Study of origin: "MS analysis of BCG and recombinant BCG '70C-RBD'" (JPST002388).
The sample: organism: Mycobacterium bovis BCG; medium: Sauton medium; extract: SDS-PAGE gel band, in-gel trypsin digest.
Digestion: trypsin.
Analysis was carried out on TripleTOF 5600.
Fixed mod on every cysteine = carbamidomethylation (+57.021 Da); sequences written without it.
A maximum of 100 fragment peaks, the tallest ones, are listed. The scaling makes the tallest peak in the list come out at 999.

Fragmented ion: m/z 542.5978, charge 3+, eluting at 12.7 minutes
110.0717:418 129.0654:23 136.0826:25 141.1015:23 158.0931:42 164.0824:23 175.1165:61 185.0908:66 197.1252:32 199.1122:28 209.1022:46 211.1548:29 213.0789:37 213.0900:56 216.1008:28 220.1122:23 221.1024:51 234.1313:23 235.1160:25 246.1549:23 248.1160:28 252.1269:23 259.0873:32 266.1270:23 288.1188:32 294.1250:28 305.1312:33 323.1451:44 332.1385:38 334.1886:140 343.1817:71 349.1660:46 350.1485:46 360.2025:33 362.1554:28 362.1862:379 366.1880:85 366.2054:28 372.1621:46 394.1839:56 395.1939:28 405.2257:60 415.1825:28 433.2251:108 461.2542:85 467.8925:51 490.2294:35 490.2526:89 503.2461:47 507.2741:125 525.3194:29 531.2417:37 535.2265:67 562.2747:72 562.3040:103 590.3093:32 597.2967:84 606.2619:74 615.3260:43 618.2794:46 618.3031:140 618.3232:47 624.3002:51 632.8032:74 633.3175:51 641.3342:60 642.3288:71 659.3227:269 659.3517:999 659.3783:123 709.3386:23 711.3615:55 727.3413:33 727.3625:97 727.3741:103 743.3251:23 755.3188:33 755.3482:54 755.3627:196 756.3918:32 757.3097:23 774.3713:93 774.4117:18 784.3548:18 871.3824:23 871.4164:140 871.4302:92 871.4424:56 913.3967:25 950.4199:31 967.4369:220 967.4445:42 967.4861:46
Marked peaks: [(659.35, "y6"), (110.07, "Imm-H"), (362.19, "b3"), (967.44, "b9"), (755.36, "b7"), (334.19, "a3"), (618.30, "b6"), (433.23, "b4"), (562.30, "y5"), (727.36, "a7"), (774.37, "y7"), (871.43, "y8"), (490.25, "b5"), (461.25, "y4"), (597.30, "y11++"), (632.80, "y12++"), (642.33, "y6-NH3"), (175.12, "y1"), (641.33, "y6-H2O"), (405.23, "a4"), (213.09, "int(PD)"), (394.18, "int(HAGQ)"), (467.89, "y13+++"), (624.30, "y12-NH3++"), (350.15, "int(HPD)"), (158.09, "y1-NH3"), (360.20, "y3"), (197.13, "a2"), (590.31, "a6"), (950.42, "b9-NH3"), (216.10, "int(TN)"), (415.18, "int(DPTT)"), (246.15, "y2"), (129.07, "int(AG)"), (266.13, "int(QH)")]
Call: [Gln->pyro-Glu]-QIHAGQHPDPTTNAR
Confidence in the match: confident, 99%
Intensity explained: 60% | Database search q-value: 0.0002 | Observed mass: 1624.772 Da | Order not shown by the fragments: Q1-I2